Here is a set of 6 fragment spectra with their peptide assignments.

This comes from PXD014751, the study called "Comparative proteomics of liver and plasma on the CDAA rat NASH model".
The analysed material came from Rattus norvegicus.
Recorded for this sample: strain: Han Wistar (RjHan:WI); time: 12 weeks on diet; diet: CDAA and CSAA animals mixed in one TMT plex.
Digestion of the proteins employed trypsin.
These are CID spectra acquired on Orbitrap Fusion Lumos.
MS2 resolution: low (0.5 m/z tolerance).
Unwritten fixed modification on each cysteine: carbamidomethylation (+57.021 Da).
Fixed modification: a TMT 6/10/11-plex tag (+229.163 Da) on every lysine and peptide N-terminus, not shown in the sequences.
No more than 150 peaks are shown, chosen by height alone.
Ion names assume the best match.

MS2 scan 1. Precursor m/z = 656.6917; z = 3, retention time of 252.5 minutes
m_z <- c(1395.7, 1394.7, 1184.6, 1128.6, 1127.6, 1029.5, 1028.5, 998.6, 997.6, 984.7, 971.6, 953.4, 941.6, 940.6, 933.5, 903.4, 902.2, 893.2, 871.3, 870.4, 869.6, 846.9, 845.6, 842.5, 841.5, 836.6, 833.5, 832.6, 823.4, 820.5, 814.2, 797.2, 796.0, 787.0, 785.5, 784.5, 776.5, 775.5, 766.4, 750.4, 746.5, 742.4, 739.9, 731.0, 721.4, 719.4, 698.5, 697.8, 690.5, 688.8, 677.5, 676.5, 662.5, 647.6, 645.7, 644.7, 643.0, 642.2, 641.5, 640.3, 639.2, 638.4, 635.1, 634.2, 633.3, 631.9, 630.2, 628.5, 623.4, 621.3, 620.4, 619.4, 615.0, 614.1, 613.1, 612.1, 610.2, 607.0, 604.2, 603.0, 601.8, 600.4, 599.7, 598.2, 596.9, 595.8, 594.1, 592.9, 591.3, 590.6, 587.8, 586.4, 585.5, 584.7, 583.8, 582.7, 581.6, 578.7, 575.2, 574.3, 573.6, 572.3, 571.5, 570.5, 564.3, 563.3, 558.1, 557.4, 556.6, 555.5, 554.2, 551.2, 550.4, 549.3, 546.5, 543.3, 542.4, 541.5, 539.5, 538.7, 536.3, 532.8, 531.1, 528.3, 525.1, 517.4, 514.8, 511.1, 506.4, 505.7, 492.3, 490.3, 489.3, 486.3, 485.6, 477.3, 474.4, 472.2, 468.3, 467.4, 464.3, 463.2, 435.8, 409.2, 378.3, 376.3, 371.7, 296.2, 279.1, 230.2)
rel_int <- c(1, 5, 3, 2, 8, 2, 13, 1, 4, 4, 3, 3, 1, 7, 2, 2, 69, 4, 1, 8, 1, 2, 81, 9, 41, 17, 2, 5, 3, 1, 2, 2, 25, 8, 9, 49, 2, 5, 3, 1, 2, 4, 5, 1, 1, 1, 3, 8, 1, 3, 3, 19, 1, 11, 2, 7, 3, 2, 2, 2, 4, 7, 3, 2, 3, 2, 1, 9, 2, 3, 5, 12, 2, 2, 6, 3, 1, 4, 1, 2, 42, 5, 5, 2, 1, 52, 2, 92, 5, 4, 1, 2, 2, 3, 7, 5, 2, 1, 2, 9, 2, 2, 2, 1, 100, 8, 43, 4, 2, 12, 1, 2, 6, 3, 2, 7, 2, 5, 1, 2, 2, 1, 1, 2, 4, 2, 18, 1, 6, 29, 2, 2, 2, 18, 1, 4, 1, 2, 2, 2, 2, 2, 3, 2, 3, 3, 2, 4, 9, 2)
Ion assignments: b8++ (564.3), b9++ (592.9), b14++ (845.6), b15++ (902.2), y7+ (784.5), y8+ (841.5), b13++ (796.0), b7++ (514.8), b6++ (486.3), b14-H2O++ (836.6), b7+ (1028.5), b8-H2O++ (555.5), y5+ (574.3), y8+ M+1 (842.5), y7+ M+1 (785.5), y2+ (279.1), b5+ (870.4), b8+ (1127.6), b11++ (697.8), y9+ (940.6), b11+ (1394.7), b4+ (742.4), y10+ (997.6), y4+ (477.3), b6+ (971.6), y7-H2O+ (766.4), b6-H2O+ (953.4), y3+ (378.3), b9+ (1184.6), y5+ M+1 (575.2), b7+ M+1 (1029.5), b8+ M+1 (1128.6), y9+ M+1 (941.6), b11+ M+1 (1395.7), y10+ M+1 (998.6), b5+ M+1 (871.3)
Shortlist:
* GYYEQTGVGPLPVVLF - 99%

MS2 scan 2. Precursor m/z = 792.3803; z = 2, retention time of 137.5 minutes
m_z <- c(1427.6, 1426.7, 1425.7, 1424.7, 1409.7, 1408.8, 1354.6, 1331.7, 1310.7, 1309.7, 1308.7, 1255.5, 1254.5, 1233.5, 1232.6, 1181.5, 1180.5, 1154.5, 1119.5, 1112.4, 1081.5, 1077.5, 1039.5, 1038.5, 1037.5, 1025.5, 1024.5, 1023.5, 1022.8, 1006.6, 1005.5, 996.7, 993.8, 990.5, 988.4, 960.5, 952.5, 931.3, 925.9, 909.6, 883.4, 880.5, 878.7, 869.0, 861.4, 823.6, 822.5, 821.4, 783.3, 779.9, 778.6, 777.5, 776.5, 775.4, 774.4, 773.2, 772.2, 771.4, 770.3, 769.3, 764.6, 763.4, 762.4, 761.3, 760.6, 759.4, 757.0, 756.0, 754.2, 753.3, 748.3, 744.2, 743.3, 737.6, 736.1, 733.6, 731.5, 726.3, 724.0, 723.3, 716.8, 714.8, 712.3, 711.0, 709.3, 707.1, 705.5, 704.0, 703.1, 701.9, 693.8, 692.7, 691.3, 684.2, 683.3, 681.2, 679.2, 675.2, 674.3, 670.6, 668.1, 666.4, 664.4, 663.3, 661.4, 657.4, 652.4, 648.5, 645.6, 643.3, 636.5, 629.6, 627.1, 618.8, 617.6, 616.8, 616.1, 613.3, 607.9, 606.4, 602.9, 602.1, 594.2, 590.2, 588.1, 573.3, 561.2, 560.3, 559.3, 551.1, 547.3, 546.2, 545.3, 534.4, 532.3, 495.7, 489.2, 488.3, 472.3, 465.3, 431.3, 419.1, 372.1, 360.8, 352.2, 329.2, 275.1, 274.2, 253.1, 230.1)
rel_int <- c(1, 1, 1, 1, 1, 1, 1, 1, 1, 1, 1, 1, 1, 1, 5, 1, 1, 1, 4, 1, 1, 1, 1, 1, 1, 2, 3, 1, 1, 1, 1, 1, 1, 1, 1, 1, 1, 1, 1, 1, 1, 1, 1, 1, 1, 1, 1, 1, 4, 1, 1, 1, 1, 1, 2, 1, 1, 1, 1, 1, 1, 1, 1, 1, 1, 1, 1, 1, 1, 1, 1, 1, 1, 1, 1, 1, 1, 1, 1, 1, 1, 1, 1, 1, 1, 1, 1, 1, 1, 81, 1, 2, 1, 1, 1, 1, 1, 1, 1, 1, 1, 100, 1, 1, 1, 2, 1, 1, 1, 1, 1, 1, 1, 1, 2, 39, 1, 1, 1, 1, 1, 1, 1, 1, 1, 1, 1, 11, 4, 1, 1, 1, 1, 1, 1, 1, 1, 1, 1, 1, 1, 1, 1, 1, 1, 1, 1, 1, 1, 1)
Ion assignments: b8++ (560.3), b9+ (1232.6), b8+ (1119.5), parent-H2O++ (783.3), b9+ M+1 (1233.5)
Shortlist:
* GGQTQCEELVAY - 90%

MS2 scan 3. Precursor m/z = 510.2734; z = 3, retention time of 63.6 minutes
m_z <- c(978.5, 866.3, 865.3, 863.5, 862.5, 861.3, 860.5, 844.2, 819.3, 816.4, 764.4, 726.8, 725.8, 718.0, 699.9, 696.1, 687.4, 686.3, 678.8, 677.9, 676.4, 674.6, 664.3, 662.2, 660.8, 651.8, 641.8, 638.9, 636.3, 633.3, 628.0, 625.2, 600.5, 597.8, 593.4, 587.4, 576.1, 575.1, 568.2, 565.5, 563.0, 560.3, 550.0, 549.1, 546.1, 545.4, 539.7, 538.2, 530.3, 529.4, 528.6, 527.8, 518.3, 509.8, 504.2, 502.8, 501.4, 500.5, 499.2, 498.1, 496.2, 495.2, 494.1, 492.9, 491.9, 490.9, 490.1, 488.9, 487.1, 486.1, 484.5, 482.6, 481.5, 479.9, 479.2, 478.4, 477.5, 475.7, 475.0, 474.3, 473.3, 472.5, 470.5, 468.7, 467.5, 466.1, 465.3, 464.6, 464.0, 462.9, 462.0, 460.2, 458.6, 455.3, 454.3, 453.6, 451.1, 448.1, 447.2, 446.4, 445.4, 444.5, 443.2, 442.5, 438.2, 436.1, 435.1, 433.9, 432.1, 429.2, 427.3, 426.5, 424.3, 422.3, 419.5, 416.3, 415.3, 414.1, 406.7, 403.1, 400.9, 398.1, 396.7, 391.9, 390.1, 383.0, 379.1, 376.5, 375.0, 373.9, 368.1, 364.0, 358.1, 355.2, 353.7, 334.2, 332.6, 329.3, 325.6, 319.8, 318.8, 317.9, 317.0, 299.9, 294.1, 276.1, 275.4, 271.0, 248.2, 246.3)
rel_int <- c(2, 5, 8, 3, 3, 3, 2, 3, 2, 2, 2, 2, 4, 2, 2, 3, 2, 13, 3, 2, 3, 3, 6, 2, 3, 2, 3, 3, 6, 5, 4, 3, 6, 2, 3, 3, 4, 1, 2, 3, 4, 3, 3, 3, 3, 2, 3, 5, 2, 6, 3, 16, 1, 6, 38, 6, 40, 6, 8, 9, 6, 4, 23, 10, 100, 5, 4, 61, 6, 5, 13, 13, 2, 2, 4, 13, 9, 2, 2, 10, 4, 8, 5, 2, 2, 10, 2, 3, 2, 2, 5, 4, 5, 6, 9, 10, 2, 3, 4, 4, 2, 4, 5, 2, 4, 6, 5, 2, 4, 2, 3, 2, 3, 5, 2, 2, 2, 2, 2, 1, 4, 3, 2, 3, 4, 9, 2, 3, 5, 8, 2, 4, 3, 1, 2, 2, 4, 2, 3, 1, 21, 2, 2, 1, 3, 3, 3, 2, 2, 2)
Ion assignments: parent-H2O+++ (504.2), y6++ (318.8), y4+ (478.4), y7++ (383.0), y4+ M+1 (479.2)
Shortlist:
* SHPLTQSAVM[Oxidation]GR - 98%

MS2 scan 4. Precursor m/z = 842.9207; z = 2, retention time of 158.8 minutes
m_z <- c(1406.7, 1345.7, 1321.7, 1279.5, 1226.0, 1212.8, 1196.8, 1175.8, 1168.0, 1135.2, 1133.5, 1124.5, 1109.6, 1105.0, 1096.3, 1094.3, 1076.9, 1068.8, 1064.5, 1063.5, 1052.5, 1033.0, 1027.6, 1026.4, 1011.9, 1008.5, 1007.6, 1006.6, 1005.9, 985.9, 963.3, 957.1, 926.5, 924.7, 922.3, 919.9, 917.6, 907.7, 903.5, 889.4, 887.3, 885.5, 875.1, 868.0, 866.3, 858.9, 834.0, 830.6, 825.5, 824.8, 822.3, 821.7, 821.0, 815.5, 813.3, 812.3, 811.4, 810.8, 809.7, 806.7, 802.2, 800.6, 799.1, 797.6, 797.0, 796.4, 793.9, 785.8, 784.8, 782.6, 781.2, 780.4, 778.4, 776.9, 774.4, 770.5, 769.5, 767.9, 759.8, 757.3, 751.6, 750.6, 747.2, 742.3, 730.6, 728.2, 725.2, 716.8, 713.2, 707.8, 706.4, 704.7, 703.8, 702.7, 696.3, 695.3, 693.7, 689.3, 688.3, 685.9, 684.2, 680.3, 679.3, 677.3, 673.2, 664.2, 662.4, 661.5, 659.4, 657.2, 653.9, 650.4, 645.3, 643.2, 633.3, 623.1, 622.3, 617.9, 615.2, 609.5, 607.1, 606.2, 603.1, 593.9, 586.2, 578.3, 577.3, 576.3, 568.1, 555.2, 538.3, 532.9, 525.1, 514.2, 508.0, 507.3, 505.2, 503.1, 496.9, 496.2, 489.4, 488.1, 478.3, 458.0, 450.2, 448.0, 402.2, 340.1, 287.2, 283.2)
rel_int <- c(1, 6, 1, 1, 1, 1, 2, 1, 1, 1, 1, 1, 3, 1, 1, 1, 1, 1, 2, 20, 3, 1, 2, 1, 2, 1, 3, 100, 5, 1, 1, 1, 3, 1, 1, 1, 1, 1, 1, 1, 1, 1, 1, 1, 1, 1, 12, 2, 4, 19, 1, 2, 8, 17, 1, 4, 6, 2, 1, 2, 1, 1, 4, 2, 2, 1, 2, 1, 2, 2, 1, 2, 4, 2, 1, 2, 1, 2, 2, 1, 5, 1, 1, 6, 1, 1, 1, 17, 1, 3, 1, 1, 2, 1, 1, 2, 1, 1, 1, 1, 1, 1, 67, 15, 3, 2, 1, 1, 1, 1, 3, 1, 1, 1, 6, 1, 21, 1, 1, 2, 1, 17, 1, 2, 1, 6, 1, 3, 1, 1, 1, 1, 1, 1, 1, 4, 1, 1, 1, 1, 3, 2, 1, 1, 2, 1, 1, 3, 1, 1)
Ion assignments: b8+ (1006.6), y7+ (679.3), y6+ (622.3), b9+ (1063.5), a7+ (815.5), parent-H2O++ (834.0), b12+ (1345.7), b5+ (633.3), y5-H2O+ (507.3), b8+ M+1 (1007.6), y11+ (1109.6), b3+ (489.4), b4+ (576.3), y3+ (340.1), y10+ (1052.5), b9+ M+1 (1064.5), b4+ M+1 (577.3), y7+ M+1 (680.3), y6+ M+1 (623.1)
Shortlist:
* GTTSGPLYGPGQSSF - 85%
* another sequence or form - 15%

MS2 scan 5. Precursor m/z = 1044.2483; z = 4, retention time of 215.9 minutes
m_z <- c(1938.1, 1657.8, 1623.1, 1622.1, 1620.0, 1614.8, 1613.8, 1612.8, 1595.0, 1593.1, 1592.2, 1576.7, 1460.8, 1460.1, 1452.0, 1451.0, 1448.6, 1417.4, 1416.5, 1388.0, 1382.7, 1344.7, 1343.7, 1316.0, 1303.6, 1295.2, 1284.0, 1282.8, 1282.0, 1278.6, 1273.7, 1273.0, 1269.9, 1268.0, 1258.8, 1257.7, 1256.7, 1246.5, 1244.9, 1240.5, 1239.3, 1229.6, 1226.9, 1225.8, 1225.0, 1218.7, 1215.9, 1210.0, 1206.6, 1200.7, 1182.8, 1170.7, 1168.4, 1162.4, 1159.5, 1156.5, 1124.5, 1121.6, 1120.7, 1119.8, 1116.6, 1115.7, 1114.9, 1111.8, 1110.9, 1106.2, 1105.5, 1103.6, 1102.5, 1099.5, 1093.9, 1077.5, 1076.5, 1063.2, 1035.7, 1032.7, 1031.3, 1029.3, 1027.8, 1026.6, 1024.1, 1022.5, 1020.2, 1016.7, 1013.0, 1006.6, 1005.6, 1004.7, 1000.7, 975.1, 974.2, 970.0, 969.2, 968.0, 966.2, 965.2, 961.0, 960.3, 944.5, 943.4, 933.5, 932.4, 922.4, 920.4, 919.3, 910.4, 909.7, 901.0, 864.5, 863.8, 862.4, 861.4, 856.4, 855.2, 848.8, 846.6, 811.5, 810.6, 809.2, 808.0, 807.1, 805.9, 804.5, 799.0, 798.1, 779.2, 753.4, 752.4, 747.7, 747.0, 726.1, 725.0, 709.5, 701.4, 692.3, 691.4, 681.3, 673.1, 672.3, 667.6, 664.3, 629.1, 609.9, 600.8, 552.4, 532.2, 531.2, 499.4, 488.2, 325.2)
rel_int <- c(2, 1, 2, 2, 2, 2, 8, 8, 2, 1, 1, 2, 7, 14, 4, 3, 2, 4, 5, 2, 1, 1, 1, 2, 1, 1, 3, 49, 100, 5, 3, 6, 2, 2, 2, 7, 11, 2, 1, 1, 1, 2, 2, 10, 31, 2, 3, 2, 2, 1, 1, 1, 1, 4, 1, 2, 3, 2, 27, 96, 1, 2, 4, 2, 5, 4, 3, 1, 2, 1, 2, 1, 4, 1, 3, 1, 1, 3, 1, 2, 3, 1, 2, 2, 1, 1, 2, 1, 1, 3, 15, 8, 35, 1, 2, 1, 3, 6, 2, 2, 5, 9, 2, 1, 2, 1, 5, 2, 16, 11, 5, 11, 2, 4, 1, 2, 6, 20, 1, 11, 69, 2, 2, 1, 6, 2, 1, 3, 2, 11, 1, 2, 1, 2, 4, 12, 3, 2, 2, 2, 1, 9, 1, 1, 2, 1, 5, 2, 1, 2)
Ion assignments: b21++ (1282.0), b18++ (1119.8), y17++ (807.1), y20++ (969.2), b20++ (1225.0), b13++ (810.6), b16++ (974.2), b25++ (1460.1), y6+ (691.4), y13+ (1256.7), y8+ (861.4), y18++ (863.8), y9+ (932.4), y13++ (629.1), y17+ (1612.8), y17+ M+1 (1613.8), y13+ M+1 (1257.7), b15++ (909.7), y5+ (531.2), y8+ M+1 (862.4), y9+ M+1 (933.5), y6+ M+1 (692.3), y22-H2O++ (1105.5), b6+ (846.6), y14++ (672.3), y5+ M+1 (532.2)
Shortlist:
* GLVPLHWADDDGNPTEQYPLNPN[Deamidated]GSPGGIAGICSPDGR - 85%
* another sequence or form - 15%

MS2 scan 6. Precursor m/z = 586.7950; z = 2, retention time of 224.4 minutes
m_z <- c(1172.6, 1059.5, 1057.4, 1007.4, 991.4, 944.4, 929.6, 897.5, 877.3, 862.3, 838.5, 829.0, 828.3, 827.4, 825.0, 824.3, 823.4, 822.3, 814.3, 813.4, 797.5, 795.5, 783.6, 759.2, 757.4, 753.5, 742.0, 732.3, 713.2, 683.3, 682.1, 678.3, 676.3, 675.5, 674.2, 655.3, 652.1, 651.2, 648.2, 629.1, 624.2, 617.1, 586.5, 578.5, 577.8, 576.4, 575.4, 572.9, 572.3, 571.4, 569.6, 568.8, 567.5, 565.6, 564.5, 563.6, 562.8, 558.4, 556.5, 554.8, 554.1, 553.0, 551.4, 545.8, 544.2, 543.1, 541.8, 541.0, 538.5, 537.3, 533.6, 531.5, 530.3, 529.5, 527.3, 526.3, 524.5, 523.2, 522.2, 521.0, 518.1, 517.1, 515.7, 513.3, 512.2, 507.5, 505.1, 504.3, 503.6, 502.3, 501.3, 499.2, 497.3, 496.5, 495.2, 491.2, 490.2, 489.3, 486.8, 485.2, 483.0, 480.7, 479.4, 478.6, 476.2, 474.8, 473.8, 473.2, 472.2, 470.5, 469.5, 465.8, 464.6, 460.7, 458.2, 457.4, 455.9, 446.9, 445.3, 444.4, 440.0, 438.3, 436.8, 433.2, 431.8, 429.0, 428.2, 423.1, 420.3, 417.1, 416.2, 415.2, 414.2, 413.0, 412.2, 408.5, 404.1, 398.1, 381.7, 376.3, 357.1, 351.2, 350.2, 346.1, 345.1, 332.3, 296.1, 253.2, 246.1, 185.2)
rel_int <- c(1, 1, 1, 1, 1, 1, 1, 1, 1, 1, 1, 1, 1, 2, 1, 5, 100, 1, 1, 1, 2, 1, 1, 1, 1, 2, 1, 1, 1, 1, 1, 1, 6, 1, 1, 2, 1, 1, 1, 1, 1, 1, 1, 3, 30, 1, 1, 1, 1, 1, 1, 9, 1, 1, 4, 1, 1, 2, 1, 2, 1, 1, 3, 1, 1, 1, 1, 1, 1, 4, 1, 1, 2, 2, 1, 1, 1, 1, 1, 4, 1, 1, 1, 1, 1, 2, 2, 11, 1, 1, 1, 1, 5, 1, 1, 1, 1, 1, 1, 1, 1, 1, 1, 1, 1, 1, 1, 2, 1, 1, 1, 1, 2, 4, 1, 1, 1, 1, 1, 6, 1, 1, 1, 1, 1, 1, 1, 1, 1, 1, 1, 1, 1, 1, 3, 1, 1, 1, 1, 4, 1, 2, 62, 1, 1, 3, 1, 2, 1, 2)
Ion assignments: b5+ (823.4), y3+ (350.2), parent-H2O++ (577.8), b4+ (676.3), y4+ (497.3), b5+ M+1 (824.3), y3-H2O+ (332.3), y2+ (253.2), y3+ M+1 (351.2)
Shortlist:
* DAM[Oxidation]LFPSF - 99%